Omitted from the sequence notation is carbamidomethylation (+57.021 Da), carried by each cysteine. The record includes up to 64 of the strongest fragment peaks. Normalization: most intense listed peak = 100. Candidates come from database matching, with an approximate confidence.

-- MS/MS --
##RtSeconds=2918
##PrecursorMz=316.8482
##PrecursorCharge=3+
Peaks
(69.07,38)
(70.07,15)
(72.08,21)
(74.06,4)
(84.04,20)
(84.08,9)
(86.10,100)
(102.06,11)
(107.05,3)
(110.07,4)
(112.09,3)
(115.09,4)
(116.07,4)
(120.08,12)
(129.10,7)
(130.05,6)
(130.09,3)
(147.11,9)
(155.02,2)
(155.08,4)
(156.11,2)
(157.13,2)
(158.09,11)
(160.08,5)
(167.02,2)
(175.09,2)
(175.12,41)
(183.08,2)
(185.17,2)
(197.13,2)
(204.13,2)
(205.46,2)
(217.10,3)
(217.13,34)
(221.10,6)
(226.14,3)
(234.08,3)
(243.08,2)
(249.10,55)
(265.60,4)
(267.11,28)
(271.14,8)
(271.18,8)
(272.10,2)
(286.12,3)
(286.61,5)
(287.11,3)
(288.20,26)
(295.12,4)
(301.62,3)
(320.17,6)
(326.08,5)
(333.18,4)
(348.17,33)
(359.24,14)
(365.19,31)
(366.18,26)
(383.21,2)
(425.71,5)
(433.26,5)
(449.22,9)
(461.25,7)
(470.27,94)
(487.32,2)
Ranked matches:
1. EHVIE(-h2o)ALR, probability 0.90
Mods: dehydration on E5
Molecular formula: C42H69N13O12
Calculated mass: 947.5189 Da
Bonds covered: 6 of 7
Measured neutral mass: 947.523 Da
Peak identities:
| m/z | ion |
|---|---|
| 175.12 | y1 |
| 288.20 | y2 |
| 359.24 | y3 |
| 470.27 | y4 |
| 267.11 | b2 |
| 366.18 | b3 |
| 158.09 | y1-NH3 |
| 271.18 | y2-NH3 |
| 249.10 | b2-H2O |
| 348.17 | b3-H2O |
| 461.25 | b4-H2O |
| 102.06 | a1 |
| 155.08 | internal E(-h2o)A-CO |
| 183.08 | internal E(-h2o)A |
| 72.08 | imm(V) |
| 84.04 | imm(E-H2O) |
| 86.10 | imm(L/I) |
| 110.07 | imm(H) |
| 112.09 | imm(R-NH3) |

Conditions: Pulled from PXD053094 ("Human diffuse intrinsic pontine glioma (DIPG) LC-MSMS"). organism=Homo sapiens. Sample details: material: anti-Flag immunoprecipitate from whole-cell lysate; extract: Flag affinity pull-down, SDS-PAGE gel bands. The protease used was trypsin. Setup: Q Exactive HF, HCD.